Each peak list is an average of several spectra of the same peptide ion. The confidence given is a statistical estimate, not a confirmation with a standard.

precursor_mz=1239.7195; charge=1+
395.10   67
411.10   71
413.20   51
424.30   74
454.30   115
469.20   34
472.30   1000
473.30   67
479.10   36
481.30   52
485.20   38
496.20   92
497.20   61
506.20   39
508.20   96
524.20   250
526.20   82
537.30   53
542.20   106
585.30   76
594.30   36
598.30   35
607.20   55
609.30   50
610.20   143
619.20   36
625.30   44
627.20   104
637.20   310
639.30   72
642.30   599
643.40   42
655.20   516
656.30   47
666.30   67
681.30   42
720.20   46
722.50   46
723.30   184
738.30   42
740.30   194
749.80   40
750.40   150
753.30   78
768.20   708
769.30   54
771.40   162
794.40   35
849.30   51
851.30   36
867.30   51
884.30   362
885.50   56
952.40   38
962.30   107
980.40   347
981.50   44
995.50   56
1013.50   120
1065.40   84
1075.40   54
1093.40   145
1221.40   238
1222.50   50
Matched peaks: y4+ (472.30); b7+ (768.20); y6+ (642.30); b6+ (655.20); y8+ (884.30); b9+ (980.40); b6-H2O+ (637.20); a7+ (740.30); y7+ (771.40); b7-H2O+ (750.40); b10+ (1093.40); y9+ (1013.50); b9-H2O+ (962.30); a6+ (627.20); a10+ (1065.40); y4+ M+1 (473.30); b7+ M+1 (769.30); b6+ M+1 (656.30); b9+ M+1 (981.50); y6+ M+1 (643.40)
Proposed peptide: ILEIEGLPDLK
Probability correct: 99%
Chemical formula: C57H98N12O18; Source protein: Aconitate hydratase B (acnB, P36683); Position in protein: 578-588; Protein's organism: Escherichia coli

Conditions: The sample analysed here came from Escherichia coli. Method used for fragmentation: CID. Fragment masses are of low resolution, good to about 0.5 m/z.